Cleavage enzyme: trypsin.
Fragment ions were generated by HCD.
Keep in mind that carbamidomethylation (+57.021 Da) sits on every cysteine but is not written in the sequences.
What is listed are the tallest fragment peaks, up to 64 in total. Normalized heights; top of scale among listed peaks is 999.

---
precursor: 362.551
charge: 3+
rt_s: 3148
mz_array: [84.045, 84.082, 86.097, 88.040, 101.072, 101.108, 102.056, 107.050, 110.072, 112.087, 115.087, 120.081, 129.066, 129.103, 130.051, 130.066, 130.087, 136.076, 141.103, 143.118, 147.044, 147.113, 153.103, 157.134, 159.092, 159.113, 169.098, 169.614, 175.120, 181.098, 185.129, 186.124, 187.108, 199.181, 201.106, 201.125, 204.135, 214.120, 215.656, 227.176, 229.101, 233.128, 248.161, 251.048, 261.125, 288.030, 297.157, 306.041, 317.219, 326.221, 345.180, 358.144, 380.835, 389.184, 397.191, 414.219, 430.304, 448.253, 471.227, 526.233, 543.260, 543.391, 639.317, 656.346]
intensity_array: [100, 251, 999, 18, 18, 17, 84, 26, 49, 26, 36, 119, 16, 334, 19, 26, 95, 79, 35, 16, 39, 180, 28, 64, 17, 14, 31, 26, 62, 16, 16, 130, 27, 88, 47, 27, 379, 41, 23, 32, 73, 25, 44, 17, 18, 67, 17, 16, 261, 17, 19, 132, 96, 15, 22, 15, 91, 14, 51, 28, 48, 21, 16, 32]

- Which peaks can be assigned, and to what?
  84.05 Imm-E-H2O
84.08 Imm-K-NH3
86.10 Imm-L/I
101.11 Imm-K
102.06 Imm-E
129.10 y1-H2O
130.09 y1-NH3
147.11 y1
159.11 y3(2+)
169.10 b2-NH3
186.12 b2
187.11 y2-NH3
199.18 LI-CO internal
201.11 PM-CO internal
204.14 y2
215.66 y4(2+)
227.18 LI internal
229.10 PM internal
317.22 y3
358.14 PME internal
397.19 b4-NH3
414.22 b4
430.30 y4
471.23 PMEL internal
526.23 b5-NH3
543.26 b5
543.39 y5
639.32 b6-NH3
656.35 b6

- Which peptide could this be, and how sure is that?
  GKPMELIIGK
Confidence: 99%
Could also be: none

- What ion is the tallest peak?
  m/z 86.097 = Imm-L/I; the immonium ion of leucine or isoleucine.